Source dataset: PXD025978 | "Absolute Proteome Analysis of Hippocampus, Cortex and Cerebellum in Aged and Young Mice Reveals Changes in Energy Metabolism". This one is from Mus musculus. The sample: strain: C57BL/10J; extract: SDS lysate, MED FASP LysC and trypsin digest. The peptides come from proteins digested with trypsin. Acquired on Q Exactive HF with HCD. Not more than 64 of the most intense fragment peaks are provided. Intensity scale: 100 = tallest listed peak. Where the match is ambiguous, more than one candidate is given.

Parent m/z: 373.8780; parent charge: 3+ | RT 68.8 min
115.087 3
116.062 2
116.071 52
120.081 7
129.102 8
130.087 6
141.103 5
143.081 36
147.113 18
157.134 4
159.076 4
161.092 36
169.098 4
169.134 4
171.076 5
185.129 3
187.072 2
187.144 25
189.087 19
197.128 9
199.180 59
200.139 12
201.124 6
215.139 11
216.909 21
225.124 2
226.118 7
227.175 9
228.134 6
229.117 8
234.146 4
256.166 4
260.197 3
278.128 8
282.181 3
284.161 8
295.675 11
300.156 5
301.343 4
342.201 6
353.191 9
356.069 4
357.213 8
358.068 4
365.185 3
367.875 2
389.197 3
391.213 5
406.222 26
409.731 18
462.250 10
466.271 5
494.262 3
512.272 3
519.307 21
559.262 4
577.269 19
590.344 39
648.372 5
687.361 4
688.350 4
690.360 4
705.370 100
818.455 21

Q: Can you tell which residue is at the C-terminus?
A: Residue: lysine (K).

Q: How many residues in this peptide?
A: 10 residues long.

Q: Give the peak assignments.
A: 147.113 y1, 406.222 y3, 519.307 y4, 590.344 y5, 295.675 y5^2, 705.370 y6, 353.191 y6^2, 818.455 y7, 409.731 y7^2, 466.271 y8^2, 189.087 b2, 129.102 y1-18, 130.087 y1-17, 389.197 y3-17, 687.361 y6-18, 688.350 y6-17, 171.076 b2-18, 284.161 b3-18, 512.272 b5-18, 161.092 a2, 367.875 precursor-18^3, 157.134 int AL-28, 159.076 int DA-28, 185.129 int AL, 187.072 int DA, 187.144 int TL-28, 197.128 int TL-18, 199.180 int LI-28, 201.124 int ID-28, 215.139 int TL, 227.175 int LI, 229.117 int ID, 300.156 int IDA, 342.201 int LID

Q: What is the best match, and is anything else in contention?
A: STLIDALCRK
Probability correct: 99%

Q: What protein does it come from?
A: Tripeptidyl-peptidase 2 (Tpp2, Q64514), residues 1131 to 1140.

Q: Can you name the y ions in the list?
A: y1, y3, y4, y5, y6, y7 and y8.

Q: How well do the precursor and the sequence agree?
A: By calculation the m/z is 373.8779, which means an error of +0.3 ppm.

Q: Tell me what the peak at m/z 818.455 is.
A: What appears at m/z 818.455 is y7, namely the last 7 residues (IDALCRK), charge 1+.